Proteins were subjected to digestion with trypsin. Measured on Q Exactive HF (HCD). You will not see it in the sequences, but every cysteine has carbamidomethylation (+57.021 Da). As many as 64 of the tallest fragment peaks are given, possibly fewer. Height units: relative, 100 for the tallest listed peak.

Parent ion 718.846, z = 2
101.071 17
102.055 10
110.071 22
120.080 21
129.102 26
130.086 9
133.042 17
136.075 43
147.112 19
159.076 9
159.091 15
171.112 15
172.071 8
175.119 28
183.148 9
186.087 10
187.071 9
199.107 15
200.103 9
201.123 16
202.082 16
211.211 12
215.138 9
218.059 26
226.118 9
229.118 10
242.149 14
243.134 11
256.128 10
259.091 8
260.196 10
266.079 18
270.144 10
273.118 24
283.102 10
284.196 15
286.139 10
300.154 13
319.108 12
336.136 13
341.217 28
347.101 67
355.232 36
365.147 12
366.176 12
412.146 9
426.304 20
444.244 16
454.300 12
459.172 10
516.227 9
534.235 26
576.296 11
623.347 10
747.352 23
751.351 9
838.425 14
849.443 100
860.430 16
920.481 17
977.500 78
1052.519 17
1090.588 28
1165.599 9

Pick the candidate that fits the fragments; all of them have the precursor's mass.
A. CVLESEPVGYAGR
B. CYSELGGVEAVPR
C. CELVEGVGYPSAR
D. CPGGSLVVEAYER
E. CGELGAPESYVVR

E; CGELGAPESYVVR. b and y ions with a match: 1 for A, 1 for B, 1 for C, 2 for D and 8 for E.

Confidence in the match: 0.99
Ions assigned: y1 at 175.12, y5 at 623.35, y7 at 849.44, y8 at 920.48, y9 at 977.50, y10 at 1090.59, b2 at 218.06, b3 at 347.10, a1 at 133.04, a3 at 319.11, GAP internal at 226.12, LGA internal at 242.15, GEL internal at 300.15, immonium E at 102.06, immonium Y at 136.08